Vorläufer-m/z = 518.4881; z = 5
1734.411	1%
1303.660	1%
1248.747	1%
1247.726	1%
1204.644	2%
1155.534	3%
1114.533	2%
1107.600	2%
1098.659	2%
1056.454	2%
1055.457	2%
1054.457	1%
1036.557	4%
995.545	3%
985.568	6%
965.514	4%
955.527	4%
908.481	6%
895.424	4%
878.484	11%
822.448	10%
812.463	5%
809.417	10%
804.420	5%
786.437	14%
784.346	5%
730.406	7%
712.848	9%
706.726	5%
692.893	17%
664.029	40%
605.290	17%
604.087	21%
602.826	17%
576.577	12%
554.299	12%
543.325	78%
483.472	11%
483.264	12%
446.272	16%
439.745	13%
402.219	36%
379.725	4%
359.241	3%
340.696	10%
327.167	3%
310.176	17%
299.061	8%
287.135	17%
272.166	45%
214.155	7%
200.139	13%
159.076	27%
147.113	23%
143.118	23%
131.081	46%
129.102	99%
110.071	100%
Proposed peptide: SAQIAKPIRPGQHPAASPTHPSAIR
Probability: 0.99
Could also be: -
PTMs: none; Formula: C113H186N38O32; Mass error: -2.1 ppm; Bonds covered: 15 of 24; From protein: Kinesin-1 heavy chain (KIF5B, P33176); Position in protein: 917-941; Protein's organism: Homo sapiens; Precursor neutral mass: 2587.404 Da; Termini: one end was not made by the enzyme; Order not fixed by the main ion series: S1-A2, P7-Q12, P18-T19, A23-R25
Peak labels:
110.071	imm. H
131.081	a2
159.076	b2
200.139	int(AK)
272.166	y5(2+)
287.135	b3
327.167	int(PAAS)
340.696	y6(2+)
359.241	y3
402.219	y12(3+)
439.745	y8(2+)
446.272	y4
483.264	y9(2+)
543.325	y5
554.299	y11(2+)
602.826	y12(2+)
664.029	y19(3+)
692.893	b13(2+)
706.726	y20(3+)
730.406	y21(3+)
812.463	b16(2+)
878.484	y8
965.514	y9
995.545	y19(2+)
1036.557	y10
1107.600	y11
1204.644	y12
1247.726	b12

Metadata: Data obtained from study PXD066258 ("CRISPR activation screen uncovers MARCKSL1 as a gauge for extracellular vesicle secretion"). Species of origin: Homo sapiens. The enzyme used for digestion was trypsin. Method used for fragmentation: HCD.